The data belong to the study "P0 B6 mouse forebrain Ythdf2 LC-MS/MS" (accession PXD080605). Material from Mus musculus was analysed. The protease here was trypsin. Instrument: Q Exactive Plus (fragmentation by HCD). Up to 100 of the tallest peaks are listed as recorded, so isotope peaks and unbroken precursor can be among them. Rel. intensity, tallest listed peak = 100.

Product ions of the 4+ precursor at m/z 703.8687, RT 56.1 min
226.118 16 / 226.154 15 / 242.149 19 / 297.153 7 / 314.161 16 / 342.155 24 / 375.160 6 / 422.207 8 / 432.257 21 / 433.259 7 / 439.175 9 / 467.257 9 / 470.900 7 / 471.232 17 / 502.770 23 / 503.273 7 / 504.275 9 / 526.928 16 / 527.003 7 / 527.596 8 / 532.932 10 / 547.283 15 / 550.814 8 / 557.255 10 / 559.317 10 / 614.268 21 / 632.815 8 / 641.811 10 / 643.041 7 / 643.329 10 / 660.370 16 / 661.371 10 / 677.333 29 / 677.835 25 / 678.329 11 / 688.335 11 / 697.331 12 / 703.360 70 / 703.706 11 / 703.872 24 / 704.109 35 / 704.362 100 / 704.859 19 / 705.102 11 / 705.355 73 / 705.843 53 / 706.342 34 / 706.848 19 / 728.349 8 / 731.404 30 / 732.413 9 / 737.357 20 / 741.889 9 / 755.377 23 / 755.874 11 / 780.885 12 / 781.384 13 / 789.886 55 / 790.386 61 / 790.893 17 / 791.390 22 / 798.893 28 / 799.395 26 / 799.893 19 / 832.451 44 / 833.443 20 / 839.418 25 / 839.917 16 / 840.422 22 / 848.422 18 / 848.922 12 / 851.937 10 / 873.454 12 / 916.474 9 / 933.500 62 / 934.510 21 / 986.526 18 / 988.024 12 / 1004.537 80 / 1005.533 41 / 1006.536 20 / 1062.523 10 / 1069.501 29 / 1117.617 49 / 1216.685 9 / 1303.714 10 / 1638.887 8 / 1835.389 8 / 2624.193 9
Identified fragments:
432.257 y_3 +KER
547.283 y_4 +D
660.370 y_5 +L
731.404 y_6 +A
832.451 y_7 +T
933.500 y_8 +T
467.257 y_8++
1004.537 y_9 +A
502.770 y_9++
1117.617 y_10 +I
559.317 y_10++
1216.685 y_11 +V
1303.714 y_12 +S
873.454 y_26+++
342.155 b_2 +[+57.0215]-HF
557.255 b_4 +NT
614.268 b_5 +G
839.418 b_7 +PK
641.811 b_12++
677.333 b_13++ +A
705.843 b_14++ +G
470.900 b_14+++
755.377 b_15++ +V
798.893 b_16++ +S
532.932 b_16+++
848.422 b_17++ +V
916.474 y_8-NH3
986.526 y_9-H2O
439.175 b_3-NH3
632.815 b_12-H2O++
697.331 b_14-NH3++
789.886 b_16-H2O++
790.386 b_16-NH3++
314.161 a_2
703.872 p++++
226.154 internal PK
433.259 y_3 13C
503.273 y_9++ 13C
661.371 y_5 13C
677.835 b_13++ 13C
706.342 b_14++ 13C
706.848 b_14++ 13C2
732.413 y_6 13C
755.874 b_15++ 13C
790.893 b_16-NH3++ 13C
791.390 b_16-NH3++ 13C2
799.395 b_16++ 13C
799.893 b_16++ 13C2
840.422 b_7 13C
848.922 b_17++ 13C
934.510 y_8 13C
1005.533 y_9 13C
1006.536 y_9 13C2
Top hit: [+57.0215]-HFNTGPKPSSTAAGVSVIATTALDKER
Est. probability: 55%
Also possible: H[+57.0215]FNTGPKPSSTAAGVSVIATTALDKER (confidence 30%); something else (confidence 15%)
These differ only in where the modification sits.
Source protein: Serine/threonine-protein kinase DCLK1 (Dclk1, Q9JLM8)
Taxon: Mus musculus
Observed mass: 2811.446 Da